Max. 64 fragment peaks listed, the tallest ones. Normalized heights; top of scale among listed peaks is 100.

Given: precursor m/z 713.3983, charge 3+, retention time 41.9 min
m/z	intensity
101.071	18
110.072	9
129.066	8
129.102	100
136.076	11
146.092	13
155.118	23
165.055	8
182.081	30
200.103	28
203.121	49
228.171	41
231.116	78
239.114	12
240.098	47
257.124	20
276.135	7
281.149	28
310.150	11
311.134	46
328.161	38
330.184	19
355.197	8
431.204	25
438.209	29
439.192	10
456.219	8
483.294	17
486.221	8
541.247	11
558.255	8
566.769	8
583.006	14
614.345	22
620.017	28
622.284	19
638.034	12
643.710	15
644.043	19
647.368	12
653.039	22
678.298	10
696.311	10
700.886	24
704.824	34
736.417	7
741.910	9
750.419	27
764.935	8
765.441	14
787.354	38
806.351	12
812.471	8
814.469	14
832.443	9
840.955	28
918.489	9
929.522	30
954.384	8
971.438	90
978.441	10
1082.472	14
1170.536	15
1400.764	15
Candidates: {"VMVKPGSIKPHQKVEAQVY": "highly likely, 90%"}
Chemical formula: C97H160N26O26S
Calculated monoisotopic mass: 2137.1718 Da
Precursor error: +0.6 ppm
Explained intensity: 25%
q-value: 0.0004
From protein: Elongation factor Tu, mitochondrial (TUFM, P49411)
Organism: Homo sapiens
Precursor neutral mass: 2137.173 Da
Stretches of unproven order: V1-M2, P5-I8, K9-Q17
Assigned peaks:
  231.116 b2
  203.121 a2
  929.522 b17^2
  182.081 y1
  840.955 y15^2
  281.149 y2
  330.184 b3
  101.071 imm Q
  483.294 int. PGSIK
  136.076 imm Y
  832.443 y15-NH3^2
  110.072 imm H
  355.197 int. PGSI
  812.471 b8
Probable co-eluting peptide: QQAQPSPMQHQF/2 at m/z 713.83, with b2 257.124, b3 328.161, y3 431.204, b4 456.219, y6 787.354, y8 971.438, y10 1170.536

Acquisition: Biological source: Homo sapiens. The sample: material: prefrontal cortex, sarkosyl-insoluble filament extract; clinical group: FTLD-TDP type C; extract: sarkosyl-insoluble, chymotrypsin digest; fraction: 3. The protein sample was treated with chymotrypsin for digestion. Run on Q Exactive Plus, fragmented with HCD.